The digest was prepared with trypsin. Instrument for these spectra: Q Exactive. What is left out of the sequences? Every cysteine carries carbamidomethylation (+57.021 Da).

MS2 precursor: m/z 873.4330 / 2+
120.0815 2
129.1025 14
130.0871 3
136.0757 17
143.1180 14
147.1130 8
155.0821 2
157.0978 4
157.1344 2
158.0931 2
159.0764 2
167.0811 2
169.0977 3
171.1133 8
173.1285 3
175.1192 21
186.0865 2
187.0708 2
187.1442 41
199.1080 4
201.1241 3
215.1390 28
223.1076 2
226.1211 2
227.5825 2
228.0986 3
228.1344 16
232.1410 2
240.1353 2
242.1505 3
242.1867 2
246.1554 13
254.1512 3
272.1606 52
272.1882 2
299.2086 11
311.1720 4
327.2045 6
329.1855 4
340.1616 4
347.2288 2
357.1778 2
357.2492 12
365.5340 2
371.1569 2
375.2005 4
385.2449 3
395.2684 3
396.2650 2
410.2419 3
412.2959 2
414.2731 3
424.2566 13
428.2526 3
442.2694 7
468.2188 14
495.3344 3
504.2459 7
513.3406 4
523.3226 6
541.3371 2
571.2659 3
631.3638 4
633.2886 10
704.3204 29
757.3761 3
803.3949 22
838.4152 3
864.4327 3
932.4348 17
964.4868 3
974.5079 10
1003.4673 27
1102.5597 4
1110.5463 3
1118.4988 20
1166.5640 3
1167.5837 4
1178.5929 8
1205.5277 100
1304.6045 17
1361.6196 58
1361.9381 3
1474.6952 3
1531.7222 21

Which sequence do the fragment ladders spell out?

Precursor: m/z 873.4330; charge: 2+; neutral mass: 1744.851 Da.

Beginning at water plus a proton (19.018), read the y ions from the C-terminus:
y1 175.1192: +156.1014 = R
y2 246.1554: +71.0362 = A
y3 375.2005: +129.0451 = E
y4 504.2459: +129.0454 = E
y5 633.2886: +129.0427 = E
y6 704.3204: +71.0318 = A
y7 803.3949: +99.0745 = V
y8 932.4348: +129.0399 = E
y9 1003.4673: +71.0325 = A
y10 1118.4988: +115.0315 = D
y11 1205.5277: +87.0289 = S
y12 1304.6045: +99.0768 = V
y13 1361.6196: +57.0151 = G
y14 1474.6952: +113.0756 = L/I
y15 1531.7222: +57.0270 = G
Whole peptide (MH+) minus the last y ion: 214.14 = maybe L/I + T; order not shown

b series, reading in from the N-terminus, initial value a proton (1.007):
b2 215.1390: +214.1317 = maybe L/I + T; order not shown
b3 272.1606: +57.0216 = G
b4 385.2449: +113.0843 = L/I
b5 442.2694: +57.0245 = G
b6 541.3371: +99.0677 = V

Putting the steps together: {214.1317}GLGVSDAEVAEEEAR. This is not a full sequence. Leu and Ile weigh the same, so both are written L.

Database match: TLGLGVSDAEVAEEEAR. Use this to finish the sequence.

- TL: calculated 214.132, observed 214.1317
Its calculated mass is 1744.848 Da, and the precursor gives 1744.851.

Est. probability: 0.99
Fragment matches: 129.1025 -> internal-GV-CO | 143.1180 -> internal-LG-CO | 157.0978 -> internal-GV | 158.0931 -> y1-NH3 | 159.0764 -> internal-DA-CO | 171.1133 -> internal-LG | 175.1192 -> y1 | 187.0708 -> internal-DA | 187.1442 -> a2 | 215.1390 -> b2 | 228.1344 -> internal-GLG | 246.1554 -> y2 | 254.1512 -> b3-H2O | 272.1606 -> b3 | 327.2045 -> internal-GLGV | 357.2492 -> a4 | 375.2005 -> y3 | 385.2449 -> b4 | 414.2731 -> a5 | 424.2566 -> b5-H2O | 442.2694 -> b5 | 504.2459 -> y4 | 513.3406 -> a6 | 523.3226 -> b6-H2O | 541.3371 -> b6 | 633.2886 -> y5 | 704.3204 -> y6 | 803.3949 -> y7 | 864.4327 -> precursor-H2O²⁺ | 932.4348 -> y8 | 1003.4673 -> y9 | 1118.4988 -> y10 | 1205.5277 -> y11 | 1304.6045 -> y12 | 1361.6196 -> y13 | 1474.6952 -> y14 | 1531.7222 -> y15